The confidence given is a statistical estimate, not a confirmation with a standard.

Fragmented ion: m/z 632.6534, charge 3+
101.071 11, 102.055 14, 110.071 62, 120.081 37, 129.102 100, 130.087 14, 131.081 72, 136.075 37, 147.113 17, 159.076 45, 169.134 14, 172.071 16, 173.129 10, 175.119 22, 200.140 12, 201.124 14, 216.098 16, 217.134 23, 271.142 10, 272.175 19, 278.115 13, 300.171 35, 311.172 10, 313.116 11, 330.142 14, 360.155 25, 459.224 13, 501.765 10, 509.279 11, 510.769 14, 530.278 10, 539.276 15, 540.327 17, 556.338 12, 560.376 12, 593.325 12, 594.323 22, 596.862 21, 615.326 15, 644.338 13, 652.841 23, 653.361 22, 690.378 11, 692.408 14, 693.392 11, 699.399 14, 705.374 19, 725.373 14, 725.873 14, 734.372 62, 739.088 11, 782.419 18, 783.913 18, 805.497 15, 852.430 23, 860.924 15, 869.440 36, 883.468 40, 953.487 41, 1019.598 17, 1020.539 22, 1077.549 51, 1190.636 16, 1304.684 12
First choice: SAGNVYNLGHTEFFLAR
Confidence: very high
Modified residues: none
Formula: C86H126N24O25
Precursor mass error: +3.0 ppm
Share of listed intensity explained: 55%
Source protein: 4-hydroxy-3-methylbut-2-enyl diphosphate reductase (ispH, B2UM22)
Location: 40-56
Precursor neutral mass: 1894.938 Da
Order not fixed by the main ion series: S1-A2, E12-A16
Annotated peaks: 175.119 is y1; 782.419 is y6; 883.468 is y7; 1020.539 is y8; 510.769 is y8 2+; 1077.549 is y9; 539.276 is y9 2+; 1190.636 is y10; 1304.684 is y11; 652.841 is y11 2+; 734.372 is y12 2+; 783.913 is y13 2+; 869.440 is y15 2+; 159.076 is b2; 216.098 is b3; 330.142 is b4; 501.765 is y8-H2O 2+; 530.278 is y9-H2O 2+; 644.338 is y11-NH3 2+; 725.373 is y12-H2O 2+; 860.924 is y15-NH3 2+; 313.116 is b4-NH3; 131.081 is a2; 172.071 is internal-GN; 271.142 is internal-GNV; 278.115 is internal-YN; 102.055 is E immonium; 110.071 is H immonium; 120.081 is F immonium; 136.075 is Y immonium; 725.873 is y12-H2O 2+ iso1

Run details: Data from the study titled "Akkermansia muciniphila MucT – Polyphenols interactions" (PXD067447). The sample was taken from Akkermansia muciniphila ATCC BAA-835. Sample conditions: strain: MucT (ATCC BAA-835); material: cells; medium: basal medium; treatment: vehicle control; time: 21 h. Peptides were produced with trypsin as the protease. Which instrument and fragmentation? Orbitrap Exploris 480 and HCD.